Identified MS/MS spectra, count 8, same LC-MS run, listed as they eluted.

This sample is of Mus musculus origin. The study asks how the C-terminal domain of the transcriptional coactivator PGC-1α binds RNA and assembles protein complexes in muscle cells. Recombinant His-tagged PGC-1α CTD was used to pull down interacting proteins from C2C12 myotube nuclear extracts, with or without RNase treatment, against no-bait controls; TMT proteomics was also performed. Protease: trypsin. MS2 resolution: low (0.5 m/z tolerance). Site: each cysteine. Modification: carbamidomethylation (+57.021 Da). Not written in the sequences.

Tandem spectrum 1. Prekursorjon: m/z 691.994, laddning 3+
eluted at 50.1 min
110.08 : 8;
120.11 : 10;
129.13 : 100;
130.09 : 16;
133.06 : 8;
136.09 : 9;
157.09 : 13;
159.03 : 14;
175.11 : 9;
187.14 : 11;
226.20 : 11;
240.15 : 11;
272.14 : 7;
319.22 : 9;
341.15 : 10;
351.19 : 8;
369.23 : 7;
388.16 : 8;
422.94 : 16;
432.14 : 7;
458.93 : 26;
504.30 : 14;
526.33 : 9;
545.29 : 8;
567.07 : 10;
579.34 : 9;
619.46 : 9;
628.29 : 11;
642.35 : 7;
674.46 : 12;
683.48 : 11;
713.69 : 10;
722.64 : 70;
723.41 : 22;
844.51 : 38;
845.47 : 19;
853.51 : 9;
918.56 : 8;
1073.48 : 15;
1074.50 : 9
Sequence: GVDGVCLNWGGDPQDGKATK
Confidence: 0.90
Alternative assignments: nothing close
Explained intensity: 48%; From protein: Pre-B-cell leukemia transcription factor-interacting protein 1 (Pbxip1, Q3TVI8); Residues: 348-367
Assigned peaks:
110.08 : 8 (?);
120.11 : 10 (?);
129.13 : 100 (a2 or y1-H2O);
130.09 : 16 (?);
133.06 : 8 (?);
136.09 : 9 (?);
157.09 : 13 (b2);
159.03 : 14 (W immonium);
175.11 : 9 (?);
187.14 : 11 (?);
226.20 : 11 (?);
240.15 : 11 (?);
272.14 : 7 (b3);
319.22 : 9 (y3);
341.15 : 10 (?);
351.19 : 8 (b7++);
369.23 : 7 (?);
388.16 : 8 (?);
422.94 : 16 (y8++);
432.14 : 7 (?);
458.93 : 26 (y13+++);
504.30 : 14 (y5);
526.33 : 9 (?);
545.29 : 8 (?);
567.07 : 10 (?);
579.34 : 9 (?);
619.46 : 9 (y6);
628.29 : 11 (?);
642.35 : 7 (?);
674.46 : 12 (?);
683.48 : 11 (?);
713.69 : 10 (?);
722.64 : 70 (?);
723.41 : 22 (?);
844.51 : 38 (y8);
845.47 : 19 (y8 iso1);
853.51 : 9 (?);
918.56 : 8 (?);
1073.48 : 15 (y11);
1074.50 : 9 (y11 iso1)

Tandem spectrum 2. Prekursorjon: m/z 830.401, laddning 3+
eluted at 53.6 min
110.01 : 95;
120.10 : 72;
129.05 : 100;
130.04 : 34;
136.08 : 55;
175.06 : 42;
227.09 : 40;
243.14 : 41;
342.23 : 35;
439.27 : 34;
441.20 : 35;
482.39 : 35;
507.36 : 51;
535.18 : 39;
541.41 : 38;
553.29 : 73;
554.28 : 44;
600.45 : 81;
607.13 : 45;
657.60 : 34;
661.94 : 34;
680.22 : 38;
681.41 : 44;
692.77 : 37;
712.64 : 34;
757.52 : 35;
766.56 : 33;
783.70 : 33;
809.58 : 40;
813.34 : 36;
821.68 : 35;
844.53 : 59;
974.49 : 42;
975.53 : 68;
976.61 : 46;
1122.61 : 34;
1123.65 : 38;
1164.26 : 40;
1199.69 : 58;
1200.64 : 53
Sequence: YSFHPVEDFPAPEEYKHLQR
Confidence: 0.90
Alternative assignments: nothing close
Explained intensity: 44%; From protein: WAS/WASL-interacting protein family member 2 (Wipf2, Q6PEV3); Residues: 400-419
Assigned peaks:
110.01 : 95 (H immonium);
120.10 : 72 (F immonium);
129.05 : 100 (?);
130.04 : 34 (?);
136.08 : 55 (Y immonium);
175.06 : 42 (y1);
227.09 : 40 (?);
243.14 : 41 (?);
342.23 : 35 (?);
439.27 : 34 (?);
441.20 : 35 (?);
482.39 : 35 (?);
507.36 : 51 (?);
535.18 : 39 (b4);
541.41 : 38 (?);
553.29 : 73 (y4);
554.28 : 44 (?);
600.45 : 81 (y9++);
607.13 : 45 (?);
657.60 : 34 (?);
661.94 : 34 (?);
680.22 : 38 (?);
681.41 : 44 (y5);
692.77 : 37 (?);
712.64 : 34 (?);
757.52 : 35 (?);
766.56 : 33 (?);
783.70 : 33 (?);
809.58 : 40 (?);
813.34 : 36 (?);
821.68 : 35 (?);
844.53 : 59 (y6);
974.49 : 42 (?);
975.53 : 68 (b8);
976.61 : 46 (b8 iso1);
1122.61 : 34 (b9);
1123.65 : 38 (?);
1164.26 : 40 (?);
1199.69 : 58 (y9);
1200.64 : 53 (y9 iso1)

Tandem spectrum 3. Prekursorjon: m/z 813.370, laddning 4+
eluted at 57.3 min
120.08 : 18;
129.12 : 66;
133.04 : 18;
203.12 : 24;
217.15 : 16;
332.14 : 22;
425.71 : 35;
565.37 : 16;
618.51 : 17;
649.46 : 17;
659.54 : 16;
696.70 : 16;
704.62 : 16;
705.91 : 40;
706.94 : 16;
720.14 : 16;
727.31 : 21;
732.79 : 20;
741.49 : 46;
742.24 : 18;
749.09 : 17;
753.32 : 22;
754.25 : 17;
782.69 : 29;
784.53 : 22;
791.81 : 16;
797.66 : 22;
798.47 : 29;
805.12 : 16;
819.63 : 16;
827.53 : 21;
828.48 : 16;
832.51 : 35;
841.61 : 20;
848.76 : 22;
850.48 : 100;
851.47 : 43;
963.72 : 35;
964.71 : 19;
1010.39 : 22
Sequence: TEKPDQDRDPIDALSEDLDSCPSTTETSK
Confidence: 0.90
Alternative assignments: nothing close
Explained intensity: 50%; From protein: Calpastatin (Cast, P51125); Residues: 716-744
Assigned peaks:
120.08 : 18 (?);
129.12 : 66 (y1-H2O);
133.04 : 18 (?);
203.12 : 24 (a2);
217.15 : 16 (y2-NH3);
332.14 : 22 (?);
425.71 : 35 (y8++);
565.37 : 16 (y5);
618.51 : 17 (?);
649.46 : 17 (?);
659.54 : 16 (?);
696.70 : 16 (?);
704.62 : 16 (?);
705.91 : 40 (b12++);
706.94 : 16 (?);
720.14 : 16 (?);
727.31 : 21 (?);
732.79 : 20 (?);
741.49 : 46 (b13++);
742.24 : 18 (?);
749.09 : 17 (?);
753.32 : 22 (y7);
754.25 : 17 (?);
782.69 : 29 (?);
784.53 : 22 (?);
791.81 : 16 (?);
797.66 : 22 (b14++);
798.47 : 29 (?);
805.12 : 16 (?);
819.63 : 16 (?);
827.53 : 21 (?);
828.48 : 16 (?);
832.51 : 35 (?);
841.61 : 20 (b15++);
848.76 : 22 (?);
850.48 : 100 (y8);
851.47 : 43 (y8 iso1);
963.72 : 35 (b17++);
964.71 : 19 (?);
1010.39 : 22 (y9)

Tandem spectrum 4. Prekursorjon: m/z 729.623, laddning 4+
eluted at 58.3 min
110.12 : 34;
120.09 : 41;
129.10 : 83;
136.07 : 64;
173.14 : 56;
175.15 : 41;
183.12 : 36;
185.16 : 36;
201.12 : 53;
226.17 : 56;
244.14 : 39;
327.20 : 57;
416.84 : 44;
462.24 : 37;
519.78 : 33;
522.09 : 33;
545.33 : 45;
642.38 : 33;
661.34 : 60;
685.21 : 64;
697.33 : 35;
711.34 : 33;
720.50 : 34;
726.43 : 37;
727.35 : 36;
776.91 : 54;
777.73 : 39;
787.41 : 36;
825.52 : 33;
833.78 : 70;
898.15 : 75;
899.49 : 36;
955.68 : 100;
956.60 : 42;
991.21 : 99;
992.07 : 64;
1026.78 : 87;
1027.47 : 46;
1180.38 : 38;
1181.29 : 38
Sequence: GSVTVLSGYAADEITHCIRPQDIKER
Confidence: 0.90
Alternative assignments: nothing close
Explained intensity: 40%; From protein: RNA demethylase ALKBH5 (Alkbh5, Q3TSG4); Residues: 252-277
Assigned peaks:
110.12 : 34 (H immonium);
120.09 : 41 (?);
129.10 : 83 (?);
136.07 : 64 (Y immonium);
173.14 : 56 (?);
175.15 : 41 (y1);
183.12 : 36 (?);
185.16 : 36 (?);
201.12 : 53 (?);
226.17 : 56 (?);
244.14 : 39 (b3);
327.20 : 57 (?);
416.84 : 44 (?);
462.24 : 37 (?);
519.78 : 33 (?);
522.09 : 33 (?);
545.33 : 45 (y4);
642.38 : 33 (?);
661.34 : 60 (y16+++);
685.21 : 64 (?);
697.33 : 35 (?);
711.34 : 33 (?);
720.50 : 34 (?);
726.43 : 37 (?);
727.35 : 36 (?);
776.91 : 54 (?);
777.73 : 39 (?);
787.41 : 36 (y20+++);
825.52 : 33 (?);
833.78 : 70 (y13++);
898.15 : 75 (y14++);
899.49 : 36 (?);
955.68 : 100 (y15++);
956.60 : 42 (?);
991.21 : 99 (y16++);
992.07 : 64 (?);
1026.78 : 87 (y17++);
1027.47 : 46 (?);
1180.38 : 38 (y20++);
1181.29 : 38 (?)

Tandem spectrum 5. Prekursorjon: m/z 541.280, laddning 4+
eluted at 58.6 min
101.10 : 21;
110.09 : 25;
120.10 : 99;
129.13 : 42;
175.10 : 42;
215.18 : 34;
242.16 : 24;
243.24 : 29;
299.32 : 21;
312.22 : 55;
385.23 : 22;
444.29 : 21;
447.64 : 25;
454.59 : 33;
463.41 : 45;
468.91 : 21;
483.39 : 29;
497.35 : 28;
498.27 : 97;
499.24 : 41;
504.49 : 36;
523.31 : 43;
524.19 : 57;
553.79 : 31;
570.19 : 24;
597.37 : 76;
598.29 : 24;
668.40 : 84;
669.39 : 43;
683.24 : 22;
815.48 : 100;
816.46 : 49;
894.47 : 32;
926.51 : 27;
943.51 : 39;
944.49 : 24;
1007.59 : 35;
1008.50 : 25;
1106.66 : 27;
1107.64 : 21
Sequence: IEESHSPGVAVIQFAVGEHR
Confidence: 0.99
Alternative assignments: nothing close
Explained intensity: 71%; From protein: Ataxin-1 (Atxn1, P54254); Residues: 594-613
Assigned peaks:
101.10 : 21 (?);
110.09 : 25 (H immonium);
120.10 : 99 (F immonium);
129.13 : 42 (?);
175.10 : 42 (y1);
215.18 : 34 (a2);
242.16 : 24 (?);
243.24 : 29 (b2);
299.32 : 21 (?);
312.22 : 55 (y2);
385.23 : 22 (?);
444.29 : 21 (?);
447.64 : 25 (?);
454.59 : 33 (?);
463.41 : 45 (?);
468.91 : 21 (b9++);
483.39 : 29 (?);
497.35 : 28 (?);
498.27 : 97 (y4);
499.24 : 41 (y4 iso1);
504.49 : 36 (b10++);
523.31 : 43 (y15+++);
524.19 : 57 (?);
553.79 : 31 (b11++);
570.19 : 24 (?);
597.37 : 76 (y5);
598.29 : 24 (y5 iso1);
668.40 : 84 (y6);
669.39 : 43 (y6 iso1);
683.24 : 22 (b6 or y13-H2O++);
815.48 : 100 (y7);
816.46 : 49 (y7 iso1);
894.47 : 32 (?);
926.51 : 27 (?);
943.51 : 39 (y8);
944.49 : 24 (y8 iso1);
1007.59 : 35 (b10);
1008.50 : 25 (b10 iso1);
1106.66 : 27 (b11);
1107.64 : 21 (b11 iso1)

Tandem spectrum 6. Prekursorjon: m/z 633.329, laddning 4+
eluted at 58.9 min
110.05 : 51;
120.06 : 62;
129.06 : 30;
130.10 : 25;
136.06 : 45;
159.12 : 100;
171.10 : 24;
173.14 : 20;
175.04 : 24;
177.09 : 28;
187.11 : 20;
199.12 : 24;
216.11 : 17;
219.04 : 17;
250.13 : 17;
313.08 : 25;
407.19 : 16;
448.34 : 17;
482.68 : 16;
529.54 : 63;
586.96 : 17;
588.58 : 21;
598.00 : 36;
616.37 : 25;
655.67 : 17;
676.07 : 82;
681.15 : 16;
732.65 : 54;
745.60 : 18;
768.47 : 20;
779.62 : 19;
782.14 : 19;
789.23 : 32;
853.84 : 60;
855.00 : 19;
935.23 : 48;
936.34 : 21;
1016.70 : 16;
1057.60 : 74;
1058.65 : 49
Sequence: SVPTNYYELLGVHPGASAEEIKR
Confidence: 0.99
Alternative assignments: nothing close
Explained intensity: 62%; From protein: DnaJ homolog subfamily C member 4 (Dnajc4, Q9D844); Residues: 33-55
Assigned peaks:
110.05 : 51 (H immonium);
120.06 : 62 (?);
129.06 : 30 (?);
130.10 : 25 (?);
136.06 : 45 (Y immonium);
159.12 : 100 (a2);
171.10 : 24 (?);
173.14 : 20 (?);
175.04 : 24 (y1);
177.09 : 28 (?);
187.11 : 20 (b2);
199.12 : 24 (?);
216.11 : 17 (?);
219.04 : 17 (?);
250.13 : 17 (b5++);
313.08 : 25 (?);
407.19 : 16 (?);
448.34 : 17 (?);
482.68 : 16 (?);
529.54 : 63 (y10++);
586.96 : 17 (?);
588.58 : 21 (?);
598.00 : 36 (y11++);
616.37 : 25 (?);
655.67 : 17 (?);
676.07 : 82 (y13++);
681.15 : 16 (?);
732.65 : 54 (y14++);
745.60 : 18 (y6);
768.47 : 20 (?);
779.62 : 19 (?);
782.14 : 19 (y21+++);
789.23 : 32 (y15++);
853.84 : 60 (y16++);
855.00 : 19 (?);
935.23 : 48 (y17++);
936.34 : 21 (?);
1016.70 : 16 (y18++);
1057.60 : 74 (y10);
1058.65 : 49 (y10 iso1)

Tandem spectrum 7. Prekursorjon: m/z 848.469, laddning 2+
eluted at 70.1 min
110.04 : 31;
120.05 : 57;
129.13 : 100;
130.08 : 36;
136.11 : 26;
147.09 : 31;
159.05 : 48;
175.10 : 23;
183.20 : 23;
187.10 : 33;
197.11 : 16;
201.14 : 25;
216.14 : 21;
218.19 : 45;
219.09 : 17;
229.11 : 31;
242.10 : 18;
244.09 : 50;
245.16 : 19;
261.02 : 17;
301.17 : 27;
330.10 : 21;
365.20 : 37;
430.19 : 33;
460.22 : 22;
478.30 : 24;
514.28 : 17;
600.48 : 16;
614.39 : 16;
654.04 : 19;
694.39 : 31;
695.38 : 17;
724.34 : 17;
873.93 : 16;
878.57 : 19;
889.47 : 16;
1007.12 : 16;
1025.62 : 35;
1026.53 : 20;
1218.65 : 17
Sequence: SVNELKFAISELFAK
Confidence: 0.99
Alternative assignments: nothing close
Explained intensity: 58%; From protein: Nucleolin (Ncl, P09405); Residues: 321-335
Assigned peaks:
110.04 : 31 (?);
120.05 : 57 (F immonium);
129.13 : 100 (y1-H2O);
130.08 : 36 (?);
136.11 : 26 (?);
147.09 : 31 (y1);
159.05 : 48 (a2);
175.10 : 23 (?);
183.20 : 23 (?);
187.10 : 33 (b2);
197.11 : 16 (?);
201.14 : 25 (y2-NH3);
216.14 : 21 (?);
218.19 : 45 (y2);
219.09 : 17 (?);
229.11 : 31 (?);
242.10 : 18 (?);
244.09 : 50 (?);
245.16 : 19 (?);
261.02 : 17 (?);
301.17 : 27 (b3);
330.10 : 21 (?);
365.20 : 37 (y3);
430.19 : 33 (b4);
460.22 : 22 (y4-H2O);
478.30 : 24 (y4);
514.28 : 17 (?);
600.48 : 16 (?);
614.39 : 16 (?);
654.04 : 19 (?);
694.39 : 31 (y6);
695.38 : 17 (y6 iso1);
724.34 : 17 (?);
873.93 : 16 (?);
878.57 : 19 (y8);
889.47 : 16 (b8);
1007.12 : 16 (?);
1025.62 : 35 (y9);
1026.53 : 20 (y9 iso1);
1218.65 : 17 (b11)

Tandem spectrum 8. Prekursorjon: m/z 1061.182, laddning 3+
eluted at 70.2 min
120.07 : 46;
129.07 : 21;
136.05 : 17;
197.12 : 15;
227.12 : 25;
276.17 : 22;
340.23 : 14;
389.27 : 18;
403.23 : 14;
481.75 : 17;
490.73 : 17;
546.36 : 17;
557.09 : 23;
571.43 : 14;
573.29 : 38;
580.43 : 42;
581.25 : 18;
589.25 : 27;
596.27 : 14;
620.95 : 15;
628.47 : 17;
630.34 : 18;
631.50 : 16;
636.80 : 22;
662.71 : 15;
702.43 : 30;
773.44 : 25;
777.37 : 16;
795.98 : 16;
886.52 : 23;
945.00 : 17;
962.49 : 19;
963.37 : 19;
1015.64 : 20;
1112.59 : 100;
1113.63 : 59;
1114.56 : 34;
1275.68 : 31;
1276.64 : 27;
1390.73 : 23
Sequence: QRDTEM[Oxidation]GQQSLLFQIDYPEIAEGIMPR
Confidence: 0.99
Alternative assignments: nothing close
Explained intensity: 64%; From protein: Splicing factor 3A subunit 2 (Sf3a2, Q62203); Residues: 122-148
Assigned peaks:
120.07 : 46 (F immonium);
129.07 : 21 (?);
136.05 : 17 (Y immonium);
197.12 : 15 (?);
227.12 : 25 (?);
276.17 : 22 (?);
340.23 : 14 (?);
389.27 : 18 (b6++);
403.23 : 14 (y3);
481.75 : 17 (b8++);
490.73 : 17 (?);
546.36 : 17 (?);
557.09 : 23 (y10++);
571.43 : 14 (?);
573.29 : 38 (y5);
580.43 : 42 (b10-H2O++);
581.25 : 18 (?);
589.25 : 27 (b10++);
596.27 : 14 (?);
620.95 : 15 (?);
628.47 : 17 (?);
630.34 : 18 (b5);
631.50 : 16 (?);
636.80 : 22 (?);
662.71 : 15 (?);
702.43 : 30 (y6);
773.44 : 25 (y7);
777.37 : 16 (b6);
795.98 : 16 (?);
886.52 : 23 (y8);
945.00 : 17 (b16-H2O++);
962.49 : 19 (b8);
963.37 : 19 (?);
1015.64 : 20 (y9);
1112.59 : 100 (y10);
1113.63 : 59 (y10 iso1);
1114.56 : 34 (?);
1275.68 : 31 (y11);
1276.64 : 27 (?);
1390.73 : 23 (y12)